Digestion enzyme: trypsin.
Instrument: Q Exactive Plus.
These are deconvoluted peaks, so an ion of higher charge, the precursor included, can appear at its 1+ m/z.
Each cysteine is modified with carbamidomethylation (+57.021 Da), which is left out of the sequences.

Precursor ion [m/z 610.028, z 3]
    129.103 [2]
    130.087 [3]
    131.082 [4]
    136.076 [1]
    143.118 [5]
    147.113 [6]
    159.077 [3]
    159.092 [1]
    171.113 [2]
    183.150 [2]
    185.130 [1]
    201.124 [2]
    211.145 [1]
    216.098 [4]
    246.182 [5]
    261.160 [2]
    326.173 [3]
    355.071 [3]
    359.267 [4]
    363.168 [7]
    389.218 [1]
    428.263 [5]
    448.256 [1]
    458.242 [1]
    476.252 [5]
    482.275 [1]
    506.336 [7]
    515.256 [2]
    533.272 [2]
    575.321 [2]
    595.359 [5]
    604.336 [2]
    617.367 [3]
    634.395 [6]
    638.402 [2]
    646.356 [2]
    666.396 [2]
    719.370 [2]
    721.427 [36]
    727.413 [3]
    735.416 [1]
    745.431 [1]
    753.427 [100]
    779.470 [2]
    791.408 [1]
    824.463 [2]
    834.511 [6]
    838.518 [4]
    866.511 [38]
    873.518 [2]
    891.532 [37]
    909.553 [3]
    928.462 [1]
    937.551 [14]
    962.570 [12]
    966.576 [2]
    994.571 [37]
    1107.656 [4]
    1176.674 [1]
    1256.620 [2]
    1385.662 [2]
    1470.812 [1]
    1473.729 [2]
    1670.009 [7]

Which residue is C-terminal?
The residue is lysine (K).

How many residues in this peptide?
17 residues.

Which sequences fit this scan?
SALRPLDIAGLSQFLVK - very strong, 99%

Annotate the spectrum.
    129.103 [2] [y1-H2O]
    130.087 [3] [y1-NH3]
    131.082 [4] [a2]
    136.076 [1] [?]
    143.118 [5] [GL-CO internal]
    147.113 [6] [y1]
    159.077 [3] [b2]
    159.092 [1] [?]
    171.113 [2] [GL internal]
    183.150 [2] [PL-CO internal]
    185.130 [1] [AL internal]
    201.124 [2] [LS internal]
    211.145 [1] [PL internal]
    216.098 [4] [SQ internal]
    246.182 [5] [y2]
    261.160 [2] [FL internal]
    326.173 [3] [PLD internal]
    355.071 [3] [?]
    359.267 [4] [y3]
    363.168 [7] [SQF internal]
    389.218 [1] [QFL internal]
    428.263 [5] [b4]
    448.256 [1] [?]
    458.242 [1] [?]
    476.252 [5] [LSQF internal]
    482.275 [1] [RPLD internal]
    506.336 [7] [y4]
    515.256 [2] [?]
    533.272 [2] [?]
    575.321 [2] [?]
    595.359 [5] [?]
    604.336 [2] [?]
    617.367 [3] [y5-NH3]
    634.395 [6] [y5]
    638.402 [2] [b6]
    646.356 [2] [?]
    666.396 [2] [?]
    719.370 [2] [?]
    721.427 [36] [y6]
    727.413 [3] [?]
    735.416 [1] [b14 2+]
    745.431 [1] [?]
    753.427 [100] [b7]
    779.470 [2] [?]
    791.408 [1] [?]
    824.463 [2] [?]
    834.511 [6] [y7]
    838.518 [4] [a8]
    866.511 [38] [b8]
    873.518 [2] [y8-H2O]
    891.532 [37] [y8]
    909.553 [3] [a9]
    928.462 [1] [?]
    937.551 [14] [b9]
    962.570 [12] [y9]
    966.576 [2] [a10]
    994.571 [37] [b10]
    1107.656 [4] [b11]
    1176.674 [1] [b12-H2O]
    1256.620 [2] [?]
    1385.662 [2] [?]
    1470.812 [1] [?]
    1473.729 [2] [?]
    1670.009 [7] [y15]

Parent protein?
Protein lysine acetyltransferase (TUM16652_45130, A0ABD0C061), residues 643 to 659 (shared; other genes: 1).